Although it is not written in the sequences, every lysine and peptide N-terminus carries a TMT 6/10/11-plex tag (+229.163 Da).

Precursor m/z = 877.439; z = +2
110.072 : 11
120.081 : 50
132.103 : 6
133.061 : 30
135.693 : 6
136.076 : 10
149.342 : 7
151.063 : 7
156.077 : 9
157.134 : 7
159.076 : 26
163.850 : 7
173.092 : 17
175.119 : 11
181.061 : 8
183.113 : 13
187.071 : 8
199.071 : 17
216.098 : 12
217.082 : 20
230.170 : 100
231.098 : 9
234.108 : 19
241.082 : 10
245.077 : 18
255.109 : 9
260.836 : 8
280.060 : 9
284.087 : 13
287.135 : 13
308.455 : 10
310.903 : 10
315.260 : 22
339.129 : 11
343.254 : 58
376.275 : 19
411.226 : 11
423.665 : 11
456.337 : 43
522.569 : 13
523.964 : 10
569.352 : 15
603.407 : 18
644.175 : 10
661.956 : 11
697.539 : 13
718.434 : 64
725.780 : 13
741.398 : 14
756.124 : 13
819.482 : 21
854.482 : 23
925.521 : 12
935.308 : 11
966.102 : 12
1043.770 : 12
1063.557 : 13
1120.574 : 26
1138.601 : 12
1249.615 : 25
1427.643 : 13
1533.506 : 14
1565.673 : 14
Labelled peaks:
230.170 → whole tag
718.434 → b4
343.254 → b1
120.081 → imm. F
456.337 → b2
133.061 → y1
1120.574 → b8
1249.615 → b9
315.260 → a1
819.482 → b5
217.082 → y2-NH3
234.108 → y2
603.407 → b3
1063.557 → b7
287.135 → y3-H2O
216.098 → y2-H2O
Assignment: ILFDTEDGEISATN (99%)
Mods: only the fixed ones | Theoretical neutral mass: 1752.8621 Da | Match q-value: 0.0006 | Protein: Cupin type-1 domain-containing protein (KIW84_024656, A0A9D5BCZ9) | Residues: 54-67 | Specificity: one end was not made by the enzyme | Residues the ladder does not order: E6-D7, I10-A12

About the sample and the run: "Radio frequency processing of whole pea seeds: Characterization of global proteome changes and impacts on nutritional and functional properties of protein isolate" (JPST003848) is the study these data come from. The biological material was derived from Lathyrus oleraceus subsp. oleraceus. Sample conditions: material: seed protein isolate. Proteins were digested with trypsin. Spectra from Q Exactive, fragmentation method HCD.